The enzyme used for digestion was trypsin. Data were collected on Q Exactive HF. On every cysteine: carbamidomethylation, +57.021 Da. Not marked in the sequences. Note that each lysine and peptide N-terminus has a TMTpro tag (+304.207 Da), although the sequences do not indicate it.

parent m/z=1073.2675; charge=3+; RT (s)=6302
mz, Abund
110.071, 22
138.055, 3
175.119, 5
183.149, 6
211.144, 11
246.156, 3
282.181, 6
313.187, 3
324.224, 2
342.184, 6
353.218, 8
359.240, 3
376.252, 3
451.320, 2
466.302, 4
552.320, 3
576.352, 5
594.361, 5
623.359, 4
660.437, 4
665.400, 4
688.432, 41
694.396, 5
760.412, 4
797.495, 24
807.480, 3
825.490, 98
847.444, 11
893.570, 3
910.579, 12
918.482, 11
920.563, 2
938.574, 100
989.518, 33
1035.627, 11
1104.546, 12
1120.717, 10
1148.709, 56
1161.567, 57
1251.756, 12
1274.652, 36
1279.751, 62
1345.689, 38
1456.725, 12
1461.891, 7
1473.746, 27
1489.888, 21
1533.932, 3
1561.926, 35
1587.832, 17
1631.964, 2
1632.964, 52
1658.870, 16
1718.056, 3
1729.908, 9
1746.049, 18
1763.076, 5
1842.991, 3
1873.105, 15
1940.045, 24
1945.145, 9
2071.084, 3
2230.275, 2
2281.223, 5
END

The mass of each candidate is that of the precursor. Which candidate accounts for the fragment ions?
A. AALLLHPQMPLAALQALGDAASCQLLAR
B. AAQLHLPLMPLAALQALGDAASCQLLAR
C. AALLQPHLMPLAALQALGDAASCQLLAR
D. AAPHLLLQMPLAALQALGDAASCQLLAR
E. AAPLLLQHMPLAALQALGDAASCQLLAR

B, peptide AAQLHLPLMPLAALQALGDAASCQLLAR. A count of matched b and y ions gives 18 for A, 22 for B, 19 for C, 18 for D and 18 for E.

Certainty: 0.99
Fragment assignments: y1 = 175.12 | y2 = 246.16 | y3 = 359.24 | y6 = 760.41 | y7 = 847.44 | y8 = 918.48 | y9 = 989.52 | y10 = 1104.55 | y11 = 1161.57 | y12 = 1274.65 | y13 = 1345.69 | y14 = 1473.75 | b1 = 376.25 | b4 = 688.43 | b5 = 825.49 | b6 = 938.57 | b7 = 1035.63 | b8 = 1148.71 | b9 = 1279.75 | b11 = 1489.89 | b13 = 1631.96 | b15 = 1873.11 | y14-NH3 = 1456.73 | b5-H2O = 807.48 | b6-H2O = 920.56 | a4 = 660.44 | a5 = 797.50 | a6 = 910.58 | a8 = 1120.72 | a9 = 1251.76 | a11 = 1461.89 | int. LP-CO = 183.15 | int. LP = 211.14 | int. PLA = 282.18 | int. AQL = 313.19 | int. PLM = 342.18 | int. PLAA = 353.22 | int. PLAAL = 466.30 | int. PLMPL = 552.32 | int. PLAALQ = 594.36 | int. PLMPLA = 623.36 | imm(H) = 110.07